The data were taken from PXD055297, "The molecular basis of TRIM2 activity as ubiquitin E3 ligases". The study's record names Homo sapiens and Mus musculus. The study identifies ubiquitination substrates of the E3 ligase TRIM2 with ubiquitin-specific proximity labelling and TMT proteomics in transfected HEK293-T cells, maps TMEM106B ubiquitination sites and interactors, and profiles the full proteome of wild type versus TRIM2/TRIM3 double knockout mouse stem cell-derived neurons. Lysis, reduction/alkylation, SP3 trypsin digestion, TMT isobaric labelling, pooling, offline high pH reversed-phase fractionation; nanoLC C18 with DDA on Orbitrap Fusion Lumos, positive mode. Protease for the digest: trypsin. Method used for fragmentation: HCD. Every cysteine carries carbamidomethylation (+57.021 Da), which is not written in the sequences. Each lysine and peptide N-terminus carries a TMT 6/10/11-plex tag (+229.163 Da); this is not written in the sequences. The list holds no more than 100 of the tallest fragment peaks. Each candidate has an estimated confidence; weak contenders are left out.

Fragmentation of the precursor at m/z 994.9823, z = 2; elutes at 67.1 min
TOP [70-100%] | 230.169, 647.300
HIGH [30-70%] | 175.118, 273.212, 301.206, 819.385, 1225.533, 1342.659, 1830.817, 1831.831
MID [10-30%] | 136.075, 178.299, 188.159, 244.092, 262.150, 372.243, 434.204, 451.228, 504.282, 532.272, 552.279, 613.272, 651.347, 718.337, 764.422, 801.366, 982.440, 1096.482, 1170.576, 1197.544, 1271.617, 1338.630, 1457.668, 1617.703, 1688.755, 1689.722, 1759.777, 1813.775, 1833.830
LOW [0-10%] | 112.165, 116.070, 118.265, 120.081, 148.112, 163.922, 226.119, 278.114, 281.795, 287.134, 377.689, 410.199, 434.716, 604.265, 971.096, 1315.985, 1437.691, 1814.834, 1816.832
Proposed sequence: AACDATYNEIVTFER
Est. probability: 0.99
Elemental formula: C83[13C]4H134N21[15N]O29S
Calculated mass: 1987.9512 Da
Precursor error: -0.6 ppm
Explained intensity: 76%
Cleavages seen: 13 of 14
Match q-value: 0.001
Peptide ends: one end was not made by the enzyme
Residues whose order the peaks leave open: F13-E14
Peak identities: y1 = 175.118, y3 = 451.228, y4 = 552.279, y5 = 651.347, y6 = 764.422, y9 = 1170.576, y10 = 1271.617, y11 = 1342.659, y12 = 1457.668, y13 = 1617.703, y14 = 1688.755, b1 = 301.206, b2 = 372.243, b3 = 532.272, b4 = 647.300, b5 = 718.337, b6 = 819.385, b7 = 982.440, b8 = 1096.482, b9 = 1225.533, b10 = 1338.630, b11 = 1437.691, b14 = 1814.834, y2-NH3 = 287.134, y3-NH3 = 434.204, b6-H2O = 801.366, a1 = 273.212, a3 = 504.282, a9 = 1197.544, NE internal = 244.092, YN internal = 278.114, imm(F) = 120.081, imm(Y) = 136.075, cleaved tag = 230.169